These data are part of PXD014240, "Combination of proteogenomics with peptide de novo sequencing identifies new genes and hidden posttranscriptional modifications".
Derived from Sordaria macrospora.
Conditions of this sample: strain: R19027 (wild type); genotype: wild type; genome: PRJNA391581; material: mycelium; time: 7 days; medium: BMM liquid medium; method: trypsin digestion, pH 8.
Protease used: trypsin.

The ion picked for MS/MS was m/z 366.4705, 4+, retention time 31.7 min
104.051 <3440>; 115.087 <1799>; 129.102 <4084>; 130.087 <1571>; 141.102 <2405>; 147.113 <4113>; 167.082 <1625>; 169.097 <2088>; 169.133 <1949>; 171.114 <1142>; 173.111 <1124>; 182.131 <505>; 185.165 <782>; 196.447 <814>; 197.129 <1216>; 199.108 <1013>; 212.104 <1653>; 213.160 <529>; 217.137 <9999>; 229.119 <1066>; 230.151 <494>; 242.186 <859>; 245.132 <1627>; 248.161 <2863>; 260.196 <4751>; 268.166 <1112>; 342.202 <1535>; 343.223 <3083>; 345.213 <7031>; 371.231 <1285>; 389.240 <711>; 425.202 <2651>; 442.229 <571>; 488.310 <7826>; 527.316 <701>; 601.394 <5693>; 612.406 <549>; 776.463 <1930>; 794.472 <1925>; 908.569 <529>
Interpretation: APVIKPSTLPNPTK
Estimated probability: 90%
Molecular formula: C67H115N17O19
Matched intensity: 35%
Protein's organism: Sordaria macrospora
Observed mass: 1461.853 Da
Stretches of unproven order: A1-P2, I4-T8, L9-N11
Labelled peaks:
  345.21 y3
  147.11 y1
  129.10 y1-18
  248.16 y2
  141.10 a2
  169.10 b2
  776.46 b8-18
  794.47 b8
  130.09 y1-17
  173.11 y3^2
  268.17 b3
  442.23 y4-17
  230.15 y2-18